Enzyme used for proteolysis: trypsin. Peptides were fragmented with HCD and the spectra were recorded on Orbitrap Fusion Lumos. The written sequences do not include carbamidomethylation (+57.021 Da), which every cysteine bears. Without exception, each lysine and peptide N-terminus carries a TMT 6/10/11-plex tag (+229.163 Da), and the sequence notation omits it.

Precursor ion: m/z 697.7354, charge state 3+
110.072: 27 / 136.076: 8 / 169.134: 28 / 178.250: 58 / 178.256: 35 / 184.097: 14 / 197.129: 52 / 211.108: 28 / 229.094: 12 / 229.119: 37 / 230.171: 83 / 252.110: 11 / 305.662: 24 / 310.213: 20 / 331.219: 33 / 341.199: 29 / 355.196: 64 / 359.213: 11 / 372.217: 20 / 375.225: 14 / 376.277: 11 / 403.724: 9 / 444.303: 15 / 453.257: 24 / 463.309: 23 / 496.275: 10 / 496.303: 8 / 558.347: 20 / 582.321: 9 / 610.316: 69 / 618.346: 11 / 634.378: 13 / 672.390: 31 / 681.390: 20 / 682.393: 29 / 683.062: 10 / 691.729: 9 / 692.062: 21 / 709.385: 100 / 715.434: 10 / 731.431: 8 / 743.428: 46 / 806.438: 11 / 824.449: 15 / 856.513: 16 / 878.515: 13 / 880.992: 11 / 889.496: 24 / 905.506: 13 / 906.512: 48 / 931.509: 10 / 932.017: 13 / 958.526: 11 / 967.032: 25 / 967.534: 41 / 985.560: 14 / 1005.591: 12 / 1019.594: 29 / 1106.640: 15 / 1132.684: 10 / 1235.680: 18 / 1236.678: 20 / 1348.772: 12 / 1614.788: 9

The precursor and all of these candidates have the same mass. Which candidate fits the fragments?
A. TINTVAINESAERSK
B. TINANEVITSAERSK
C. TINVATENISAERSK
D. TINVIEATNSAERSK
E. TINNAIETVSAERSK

TINNAIETVSAERSK, labeled E.

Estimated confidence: 0.99
Peak annotations: whole tag = 230.17, b5 = 743.43, b1 = 331.22, b4 = 672.39, y6-17 = 889.50, y2 = 463.31, p-17(3+) = 692.06, y3(2+) = 310.21, y9+i = 1236.68, b3 = 558.35, y9 = 1235.68, b6 = 856.51, y8 = 1106.64, y13(2+) = 824.45, b2 = 444.30, b7 = 985.56, y7 = 1005.59, y10 = 1348.77, y9(2+) = 618.35, y1 = 376.28, b13-17(2+) = 806.44, y14(2+) = 880.99, a5 = 715.43, p-18(3+) = 691.73, y4-17 = 731.43